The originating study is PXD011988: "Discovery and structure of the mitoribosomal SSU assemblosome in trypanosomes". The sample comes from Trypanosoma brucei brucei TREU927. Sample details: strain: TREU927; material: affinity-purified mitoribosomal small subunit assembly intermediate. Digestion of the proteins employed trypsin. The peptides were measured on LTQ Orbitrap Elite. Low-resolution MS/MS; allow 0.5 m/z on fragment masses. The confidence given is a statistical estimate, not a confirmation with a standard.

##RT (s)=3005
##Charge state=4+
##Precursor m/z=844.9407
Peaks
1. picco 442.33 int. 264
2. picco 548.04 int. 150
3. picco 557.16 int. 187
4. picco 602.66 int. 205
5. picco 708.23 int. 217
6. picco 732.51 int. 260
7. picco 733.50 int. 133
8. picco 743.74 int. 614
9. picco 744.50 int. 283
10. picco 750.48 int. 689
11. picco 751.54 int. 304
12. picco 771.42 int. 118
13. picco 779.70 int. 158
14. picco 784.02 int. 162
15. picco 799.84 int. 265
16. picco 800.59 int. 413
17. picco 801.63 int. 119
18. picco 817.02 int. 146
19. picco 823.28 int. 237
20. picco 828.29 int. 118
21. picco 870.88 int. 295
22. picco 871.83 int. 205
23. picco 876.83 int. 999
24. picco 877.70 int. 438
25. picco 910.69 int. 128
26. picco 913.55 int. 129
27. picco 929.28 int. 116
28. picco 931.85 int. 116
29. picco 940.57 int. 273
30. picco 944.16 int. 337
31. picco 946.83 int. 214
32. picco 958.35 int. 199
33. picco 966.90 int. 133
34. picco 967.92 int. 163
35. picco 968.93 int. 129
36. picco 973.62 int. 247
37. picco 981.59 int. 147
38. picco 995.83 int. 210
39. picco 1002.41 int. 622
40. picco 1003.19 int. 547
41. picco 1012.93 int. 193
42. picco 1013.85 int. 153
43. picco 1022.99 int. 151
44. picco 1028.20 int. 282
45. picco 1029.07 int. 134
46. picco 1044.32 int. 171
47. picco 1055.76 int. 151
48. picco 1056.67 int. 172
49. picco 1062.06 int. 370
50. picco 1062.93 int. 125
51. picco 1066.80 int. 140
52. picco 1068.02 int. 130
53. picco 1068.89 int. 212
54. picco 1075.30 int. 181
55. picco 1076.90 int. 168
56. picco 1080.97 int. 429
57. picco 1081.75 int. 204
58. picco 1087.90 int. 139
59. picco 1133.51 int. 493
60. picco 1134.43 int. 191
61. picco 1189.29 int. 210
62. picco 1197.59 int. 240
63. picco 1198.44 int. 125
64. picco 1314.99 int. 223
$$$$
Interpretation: HGTVILEPHQLQSSAFGELEHGVMHTVPVVK, 0.99
Modified residues: none
Monoisotopic mass: 3375.7398 Da
Explained intensity: 28%
From protein: DNA photolyase, putative (Tb11.01.4170, Q382U6)
Residues: 800-830
Fragment ions:
y4 442.33
y8 910.69
y10 1066.80
y20 2+ 1076.90
y21 2+ 1133.51
y24 3+ 876.83
y30 3+ 1080.97
b7 750.48
b15 2+ 799.84
b19 2+ 1022.99
b20 2+ 1087.90
y22 2+ or a11 1197.59
b7 isotope 751.54